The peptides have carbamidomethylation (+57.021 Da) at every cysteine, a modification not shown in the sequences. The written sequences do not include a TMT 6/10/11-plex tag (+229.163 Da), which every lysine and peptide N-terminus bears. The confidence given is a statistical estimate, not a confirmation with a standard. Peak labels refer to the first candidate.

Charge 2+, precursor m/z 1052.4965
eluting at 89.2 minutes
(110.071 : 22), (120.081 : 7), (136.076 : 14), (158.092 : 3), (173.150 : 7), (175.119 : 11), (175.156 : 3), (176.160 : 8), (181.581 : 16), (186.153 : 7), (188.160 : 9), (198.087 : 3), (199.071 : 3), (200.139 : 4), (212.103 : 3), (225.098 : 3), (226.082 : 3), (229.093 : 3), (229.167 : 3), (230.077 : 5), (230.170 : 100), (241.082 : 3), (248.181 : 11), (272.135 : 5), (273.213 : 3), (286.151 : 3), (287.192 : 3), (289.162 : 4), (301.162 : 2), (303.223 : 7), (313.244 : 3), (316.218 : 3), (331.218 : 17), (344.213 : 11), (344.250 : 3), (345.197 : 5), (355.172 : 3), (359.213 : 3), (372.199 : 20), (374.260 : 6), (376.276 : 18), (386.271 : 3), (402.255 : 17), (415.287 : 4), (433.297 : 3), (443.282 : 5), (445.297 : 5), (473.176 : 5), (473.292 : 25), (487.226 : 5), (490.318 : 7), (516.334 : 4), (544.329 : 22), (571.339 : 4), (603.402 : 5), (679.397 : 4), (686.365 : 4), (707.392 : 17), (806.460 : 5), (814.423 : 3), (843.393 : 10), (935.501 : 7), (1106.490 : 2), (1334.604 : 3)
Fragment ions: 175.119 is y1 +R, 289.162 is y2 +N, 331.218 is b1 +T, 402.255 is b2 +A, 473.292 is b3 +A, 544.329 is b4 +A, 707.392 is b5 +Y, 806.460 is b6 +V, 935.501 is b7 +E, 158.092 is y1-NH3, 272.135 is y2-NH3, 372.199 is y3-CH4SO, 487.226 is y4-CH4SO, 843.393 is y7-CH4SO, 303.223 is a1, 374.260 is a2, 445.297 is a3, 516.334 is a4, 679.397 is a5, 120.081 is immonium F, 136.076 is immonium Y, 230.170 is intact tag
Putative peptide: TAAAYVEFDNIEDM[+15.9949]NR - 99%
PTMs: oxidation on M14
Chemical formula: C87[13C]4H139N22[15N]O32S
Error: +0.1 ppm
Intensity explained: 58%
Bond coverage: 9 of 15
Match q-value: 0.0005
Protein: RNA-binding protein, putative (PF3D7_1110400, Q8IIQ7)
Taxon: Plasmodium falciparum
Measured neutral mass: 2102.978 Da
Residues the ladder does not order: F8-M14

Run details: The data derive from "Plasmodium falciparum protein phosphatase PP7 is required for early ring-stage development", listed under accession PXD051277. Origin (species): Plasmodium falciparum 3D7. Protein digestion was performed with trypsin. Fragmentation by HCD; spectra measured on Orbitrap Eclipse.